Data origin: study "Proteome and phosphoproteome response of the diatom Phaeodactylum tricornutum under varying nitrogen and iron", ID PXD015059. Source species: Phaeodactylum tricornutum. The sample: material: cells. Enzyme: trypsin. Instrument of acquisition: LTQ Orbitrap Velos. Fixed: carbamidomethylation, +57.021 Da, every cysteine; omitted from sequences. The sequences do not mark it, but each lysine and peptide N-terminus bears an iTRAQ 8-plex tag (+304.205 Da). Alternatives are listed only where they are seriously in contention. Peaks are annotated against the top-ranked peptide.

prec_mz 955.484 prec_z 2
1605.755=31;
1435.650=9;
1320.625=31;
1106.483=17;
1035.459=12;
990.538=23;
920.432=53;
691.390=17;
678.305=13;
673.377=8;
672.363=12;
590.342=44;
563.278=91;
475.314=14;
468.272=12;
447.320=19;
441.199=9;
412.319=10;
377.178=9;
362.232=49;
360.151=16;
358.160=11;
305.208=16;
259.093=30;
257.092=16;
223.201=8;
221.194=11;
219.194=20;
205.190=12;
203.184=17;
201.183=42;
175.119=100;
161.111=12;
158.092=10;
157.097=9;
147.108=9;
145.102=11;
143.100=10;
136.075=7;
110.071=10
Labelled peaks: 158.092 is y1-NH3, 175.119 is y1, 358.160 is internal DLE, 360.151 is y3-NH3, 362.232 is b1, 377.178 is y3, 447.320 is a2, 475.314 is b2, 563.278 is y5, 590.342 is b3, 673.377 is b4-H2O, 678.305 is y6, 691.390 is b4, 920.432 is y8, 990.538 is b7, 1035.459 is y9, 1106.483 is y10, 1320.625 is y12, 1435.650 is y13
Possible sequences:
- GLDTLADLEDSVSDR, 0.99
Modifications: only the fixed ones
Formula: C72[13C]7H132N21[15N]O32
Monoisotopic mass: 1908.9583 Da
Share of listed intensity explained: 63%
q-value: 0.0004
Protein match: ABC transporter domain-containing protein (PTTT1_LOCUS23513, A0A8J9T3L7)
Protein positions: 407-421